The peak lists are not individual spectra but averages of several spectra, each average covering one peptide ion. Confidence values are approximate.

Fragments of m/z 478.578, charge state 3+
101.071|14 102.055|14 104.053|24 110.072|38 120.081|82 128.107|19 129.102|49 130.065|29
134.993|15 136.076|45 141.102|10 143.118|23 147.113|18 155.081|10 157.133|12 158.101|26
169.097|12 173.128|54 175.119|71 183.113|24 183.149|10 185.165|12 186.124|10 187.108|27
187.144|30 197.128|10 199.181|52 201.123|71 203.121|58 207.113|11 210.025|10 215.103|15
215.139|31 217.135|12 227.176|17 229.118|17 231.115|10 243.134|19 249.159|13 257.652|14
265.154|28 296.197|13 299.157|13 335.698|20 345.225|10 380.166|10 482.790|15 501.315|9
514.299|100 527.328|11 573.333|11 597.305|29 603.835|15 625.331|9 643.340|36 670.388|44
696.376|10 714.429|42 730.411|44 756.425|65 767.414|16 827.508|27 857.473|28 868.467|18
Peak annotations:
175.119	y1 +R
345.225	y3 +VA
597.305	y5 +HD
299.157	y5(2+)
696.376	y6 +V
767.414	y7 +A
868.467	y8 +T
231.115	b2 +MV
643.340	y12-17(2+)
203.121	a2
104.053	imm. M
110.072	imm. H
120.081	imm. F
Peptide: MVTSFTAVHDVAR (prob. 0.99)
Mods: none
Molecular formula: C62H100N18O19S
Calculated mass: 1432.7133 Da
Cleavages seen: 7 of 12
Protein match: NADH-quinone oxidoreductase subunit B (nuoB, P0AFC7)
Location: 68-80
Taxon: Escherichia coli
Order taken from the database: M1-V2, T3-F5, H9-D10, V11-A12

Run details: The sample was sourced from Escherichia coli. Fragmentation = HCD.